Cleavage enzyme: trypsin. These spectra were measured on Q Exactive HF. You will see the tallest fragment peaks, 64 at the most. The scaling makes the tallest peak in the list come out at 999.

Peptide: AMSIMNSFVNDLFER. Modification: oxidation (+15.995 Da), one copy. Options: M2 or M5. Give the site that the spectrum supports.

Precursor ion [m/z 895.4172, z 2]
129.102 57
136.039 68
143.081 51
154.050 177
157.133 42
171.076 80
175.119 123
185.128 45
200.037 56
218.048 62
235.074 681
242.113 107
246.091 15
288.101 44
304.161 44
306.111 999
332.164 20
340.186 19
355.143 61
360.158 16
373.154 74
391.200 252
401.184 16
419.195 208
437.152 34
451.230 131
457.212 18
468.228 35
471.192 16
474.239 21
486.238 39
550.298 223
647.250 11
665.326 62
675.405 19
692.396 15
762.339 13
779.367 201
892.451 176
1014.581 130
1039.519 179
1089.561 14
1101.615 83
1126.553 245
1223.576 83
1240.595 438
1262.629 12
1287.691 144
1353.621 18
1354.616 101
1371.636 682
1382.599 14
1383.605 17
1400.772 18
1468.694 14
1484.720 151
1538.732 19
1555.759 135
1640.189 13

The evidence from b3 at 306.111, b4 at 419.195 and y11 at 1371.636 fits M2 and not M5. Result: site M2, AM[+15.9949]SIMNSFVNDLFER.

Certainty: almost certain
Peak labels: b3 at 306.111; y11 at 1371.636; internal M[+15.9949]S at 235.074; y10 at 1240.595; a4 at 391.200; y9 at 1126.553; b4 at 419.195; y8 at 1039.519; y7 at 892.451; y12 at 1484.720; y3 at 451.230; y1 at 175.119; b3-CH4SO at 242.113; y11-NH3 at 1354.616; y10-NH3 at 1223.576; b3-H2O at 288.101; y2 at 304.161; b5-CH4SO at 486.238; internal SIM at 332.164; y11-H2O at 1353.621; b4-H2O at 401.184; internal MN at 246.091; b6-NH3 at 647.250